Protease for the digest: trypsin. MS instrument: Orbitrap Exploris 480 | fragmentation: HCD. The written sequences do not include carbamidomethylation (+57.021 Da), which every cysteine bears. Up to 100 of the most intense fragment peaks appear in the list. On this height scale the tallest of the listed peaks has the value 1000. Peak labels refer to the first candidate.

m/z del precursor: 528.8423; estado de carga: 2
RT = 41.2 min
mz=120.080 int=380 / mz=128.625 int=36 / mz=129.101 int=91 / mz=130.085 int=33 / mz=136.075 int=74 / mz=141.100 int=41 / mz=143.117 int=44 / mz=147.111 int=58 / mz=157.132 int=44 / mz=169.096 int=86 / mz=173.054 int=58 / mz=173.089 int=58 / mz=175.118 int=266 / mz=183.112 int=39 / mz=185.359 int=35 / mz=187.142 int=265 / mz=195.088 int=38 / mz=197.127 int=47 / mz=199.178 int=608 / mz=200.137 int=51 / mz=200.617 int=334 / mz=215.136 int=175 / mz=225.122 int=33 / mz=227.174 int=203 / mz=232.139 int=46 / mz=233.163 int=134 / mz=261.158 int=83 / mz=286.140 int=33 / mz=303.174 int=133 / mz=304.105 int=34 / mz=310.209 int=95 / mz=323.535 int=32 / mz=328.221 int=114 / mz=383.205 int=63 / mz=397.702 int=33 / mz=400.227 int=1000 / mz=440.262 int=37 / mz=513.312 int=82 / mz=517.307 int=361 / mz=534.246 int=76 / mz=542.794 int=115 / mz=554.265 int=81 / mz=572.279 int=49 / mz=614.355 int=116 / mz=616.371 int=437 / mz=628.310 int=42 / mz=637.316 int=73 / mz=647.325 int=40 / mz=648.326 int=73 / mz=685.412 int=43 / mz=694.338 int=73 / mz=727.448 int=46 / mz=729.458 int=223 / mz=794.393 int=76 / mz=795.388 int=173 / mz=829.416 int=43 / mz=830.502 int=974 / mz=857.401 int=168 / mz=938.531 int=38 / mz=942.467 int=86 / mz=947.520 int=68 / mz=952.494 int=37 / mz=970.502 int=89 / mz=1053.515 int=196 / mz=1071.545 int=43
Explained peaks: 175.118 is y1 +R, 517.307 is y5, 616.371 is y6 +V, 729.458 is y7 +L, 830.502 is y8 +T, 227.174 is b2 +LI, 328.221 is b3 +T, 310.209 is b3-H2O, 199.178 is a2
Proposed peptides:
- LITLVSAAIR: confident
Calculated mass: 1055.6703 Da; Intensity explained: 37%; Backbone bonds with an ion: 5 of 9; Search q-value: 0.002; Observed mass: 1055.670 Da
Probable second peptide in the scan: DGLTIHGYLTLPAGR (3+), giving 173.054 is b2, 232.139 is y2, 286.140 is b3, 303.174 is y3, 400.227 is y4, 513.312 is y5, 614.355 is y6, 947.520 is y9, 1071.545 is b10